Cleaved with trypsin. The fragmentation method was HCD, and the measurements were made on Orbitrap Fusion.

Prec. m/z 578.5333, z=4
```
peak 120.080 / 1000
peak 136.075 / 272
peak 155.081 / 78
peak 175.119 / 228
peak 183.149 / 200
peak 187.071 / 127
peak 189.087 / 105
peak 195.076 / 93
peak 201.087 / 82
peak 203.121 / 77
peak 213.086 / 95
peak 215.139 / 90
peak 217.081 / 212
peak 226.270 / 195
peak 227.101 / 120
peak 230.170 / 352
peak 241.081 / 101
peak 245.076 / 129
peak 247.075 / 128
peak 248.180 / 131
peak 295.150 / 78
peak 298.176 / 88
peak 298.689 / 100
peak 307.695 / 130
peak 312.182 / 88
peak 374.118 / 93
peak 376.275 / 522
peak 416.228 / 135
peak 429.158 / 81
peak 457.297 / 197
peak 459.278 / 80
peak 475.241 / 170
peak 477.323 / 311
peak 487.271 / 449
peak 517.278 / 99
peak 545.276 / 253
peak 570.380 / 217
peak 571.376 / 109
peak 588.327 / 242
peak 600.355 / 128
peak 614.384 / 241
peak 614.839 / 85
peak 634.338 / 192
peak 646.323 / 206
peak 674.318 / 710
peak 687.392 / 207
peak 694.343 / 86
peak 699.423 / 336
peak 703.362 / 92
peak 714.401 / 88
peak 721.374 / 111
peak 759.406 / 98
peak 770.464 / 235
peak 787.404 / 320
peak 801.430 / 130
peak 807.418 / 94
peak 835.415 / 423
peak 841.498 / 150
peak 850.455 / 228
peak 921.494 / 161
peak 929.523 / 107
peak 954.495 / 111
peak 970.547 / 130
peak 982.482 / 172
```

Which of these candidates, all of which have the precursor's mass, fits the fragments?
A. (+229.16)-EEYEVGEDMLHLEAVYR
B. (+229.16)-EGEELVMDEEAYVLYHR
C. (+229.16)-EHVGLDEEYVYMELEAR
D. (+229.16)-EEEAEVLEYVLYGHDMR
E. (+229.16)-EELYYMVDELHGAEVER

Result: B, (+229.16)-EGEELVMDEEAYVLYHR. Match counts for b and y ions: 1 for A, 11 for B, 2 for C, 1 for D and 1 for E.

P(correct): 99%
Assignments: immonium Y = 136.08; y_1 = 175.12; cleaved tag = 230.17; y_2-NH3 = 295.15; y_2 = 312.18; int(DEE) = 374.12; b_2 = 416.23; y_3 = 475.24; a_3 = 517.28; b_3 = 545.28; y_4 = 588.33; a_4 = 646.32; b_4 = 674.32; y_5 = 687.39; a_5 = 759.41; b_5 = 787.40; y_6 = 850.46; y_7 = 921.49